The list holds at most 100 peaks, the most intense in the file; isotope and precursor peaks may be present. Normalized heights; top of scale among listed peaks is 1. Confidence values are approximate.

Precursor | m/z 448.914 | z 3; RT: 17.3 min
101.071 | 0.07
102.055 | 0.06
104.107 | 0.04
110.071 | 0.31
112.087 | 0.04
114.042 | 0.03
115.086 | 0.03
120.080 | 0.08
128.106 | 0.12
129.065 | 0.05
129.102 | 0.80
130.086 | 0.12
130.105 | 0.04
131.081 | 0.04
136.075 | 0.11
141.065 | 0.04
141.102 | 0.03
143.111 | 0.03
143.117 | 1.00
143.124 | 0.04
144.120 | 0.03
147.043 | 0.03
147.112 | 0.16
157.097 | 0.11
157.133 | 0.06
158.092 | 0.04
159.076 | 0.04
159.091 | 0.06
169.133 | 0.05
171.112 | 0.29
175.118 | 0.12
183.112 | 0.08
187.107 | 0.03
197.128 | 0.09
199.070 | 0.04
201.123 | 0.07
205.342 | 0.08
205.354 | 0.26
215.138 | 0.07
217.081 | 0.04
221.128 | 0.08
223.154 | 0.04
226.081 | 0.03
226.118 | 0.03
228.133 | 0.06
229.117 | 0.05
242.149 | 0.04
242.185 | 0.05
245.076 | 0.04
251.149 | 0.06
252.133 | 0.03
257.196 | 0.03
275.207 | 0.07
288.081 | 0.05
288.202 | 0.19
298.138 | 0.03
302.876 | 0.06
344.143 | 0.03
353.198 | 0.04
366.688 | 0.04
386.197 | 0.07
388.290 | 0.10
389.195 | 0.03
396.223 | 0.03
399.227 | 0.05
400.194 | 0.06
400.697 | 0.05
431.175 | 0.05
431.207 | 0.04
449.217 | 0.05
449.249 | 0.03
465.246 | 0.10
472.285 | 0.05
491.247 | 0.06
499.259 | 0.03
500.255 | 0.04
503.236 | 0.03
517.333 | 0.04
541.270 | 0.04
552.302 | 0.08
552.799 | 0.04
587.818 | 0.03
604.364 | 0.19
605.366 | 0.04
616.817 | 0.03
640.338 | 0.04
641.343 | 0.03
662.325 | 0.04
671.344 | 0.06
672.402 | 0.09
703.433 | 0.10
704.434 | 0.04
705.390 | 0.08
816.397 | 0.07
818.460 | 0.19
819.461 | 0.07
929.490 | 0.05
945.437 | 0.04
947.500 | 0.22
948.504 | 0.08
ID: GLAGVEN[Deamidated]VSELKK (99%)
Theoretical neutral mass: 1343.7296 Da | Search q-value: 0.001 | Protein: Glycogen phosphorylase, muscle form (Pygm, Q9WUB3) | Position in protein: 18-30 | Residues whose order the peaks leave open: G1-L2, G4-V5
Ions assigned:
immonium E: 102.055
y1-H2O+: 129.102
y1-NH3+: 130.086
y1-H2O+ M+1: 130.105
a2+: 143.117
a2+ M+1: 144.120
y1+: 147.112
b2+: 171.112
int. AGV: 228.133
b3+: 242.149
y2-H2O+: 257.196
y2+: 275.207
int. VEN[Deamidated]: 344.143
y3+: 388.290
int. EN[Deamidated]VS: 431.175
y8-H2O++: 465.246
y4+: 517.333
y10++: 552.302
y10++ M+1: 552.799
y11++: 587.818
y5+: 604.364
y5+ M+1: 605.366
y6+: 703.433
y6+ M+1: 704.434
y7+: 818.460
y7+ M+1: 819.461
y8-H2O+: 929.490
y8+: 947.500
y8+ M+1: 948.504

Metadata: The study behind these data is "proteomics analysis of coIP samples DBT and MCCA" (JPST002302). This sample is of Mus musculus origin. The sample: genotype: wild type; treatment: anti-DBT antibody pull-down. The proteins had been digested by trypsin. Mass spectrometer Q Exactive, fragmentation HCD.